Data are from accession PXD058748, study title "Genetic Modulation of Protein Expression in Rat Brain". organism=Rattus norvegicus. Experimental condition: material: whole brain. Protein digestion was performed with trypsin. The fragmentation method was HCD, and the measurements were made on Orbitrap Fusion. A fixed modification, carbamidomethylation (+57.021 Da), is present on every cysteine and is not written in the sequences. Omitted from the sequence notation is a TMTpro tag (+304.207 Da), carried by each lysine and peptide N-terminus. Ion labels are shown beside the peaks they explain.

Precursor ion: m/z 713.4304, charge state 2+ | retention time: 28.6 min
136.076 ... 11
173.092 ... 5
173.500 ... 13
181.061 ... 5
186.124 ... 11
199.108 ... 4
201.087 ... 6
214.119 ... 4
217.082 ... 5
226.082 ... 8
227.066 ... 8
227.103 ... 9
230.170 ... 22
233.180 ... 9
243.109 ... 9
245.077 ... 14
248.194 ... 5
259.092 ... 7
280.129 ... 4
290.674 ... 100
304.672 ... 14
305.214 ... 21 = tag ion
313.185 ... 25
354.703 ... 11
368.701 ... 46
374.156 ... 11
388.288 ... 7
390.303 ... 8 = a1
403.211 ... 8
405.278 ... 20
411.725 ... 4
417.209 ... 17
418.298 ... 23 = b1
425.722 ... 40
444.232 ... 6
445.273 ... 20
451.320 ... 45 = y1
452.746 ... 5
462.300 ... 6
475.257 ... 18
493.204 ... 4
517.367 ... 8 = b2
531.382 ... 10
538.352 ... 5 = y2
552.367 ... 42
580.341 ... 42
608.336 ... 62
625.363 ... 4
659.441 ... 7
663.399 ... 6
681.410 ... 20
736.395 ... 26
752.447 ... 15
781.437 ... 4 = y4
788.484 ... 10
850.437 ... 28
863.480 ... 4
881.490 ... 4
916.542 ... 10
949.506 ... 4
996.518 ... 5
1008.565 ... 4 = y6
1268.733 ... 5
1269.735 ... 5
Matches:
* LVQNESK - moderate
* IQAGAETK - very low
Another sequence also explains some of the peaks.
Observed mass: 1424.846 Da